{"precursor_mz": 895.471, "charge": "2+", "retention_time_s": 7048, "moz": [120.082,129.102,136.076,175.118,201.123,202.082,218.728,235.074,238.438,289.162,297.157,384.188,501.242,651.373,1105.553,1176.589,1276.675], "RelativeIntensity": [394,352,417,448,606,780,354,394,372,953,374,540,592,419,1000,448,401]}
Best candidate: SNLSLVAPLAWHPDNR (confidence 0.90)
Chemical formula: C80H124N24O23 | Calculated mass: 1788.9271 Da | Matched intensity: 65% | Backbone bonds with an ion: 6 of 15 | Source protein: Exodeoxyribonuclease I (sbcB, B4ETB7) | Protein's organism: Proteus mirabilis | Observed mass: 1788.927 Da
Peaks accounted for:
175.118 → y1
289.162 → y2
501.242 → y4
1105.553 → y9
1176.589 → y10
202.082 → b2
297.157 → b3-H2O
384.188 → b4-H2O
201.123 → internal LS

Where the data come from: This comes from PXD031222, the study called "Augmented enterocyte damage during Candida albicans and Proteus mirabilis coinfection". Organisms in this study: Candida albicans and Proteus mirabilis HI4320. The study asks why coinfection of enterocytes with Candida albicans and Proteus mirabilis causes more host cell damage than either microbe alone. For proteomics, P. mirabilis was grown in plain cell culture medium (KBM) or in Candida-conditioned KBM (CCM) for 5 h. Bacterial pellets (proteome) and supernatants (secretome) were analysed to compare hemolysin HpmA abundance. Experimental condition: strain: HI4320; medium: KBM cell culture medium; treatment: none (unconditioned medium); time: 5 h. Digestion enzyme: trypsin. Mass spectrometer: Q Exactive HF.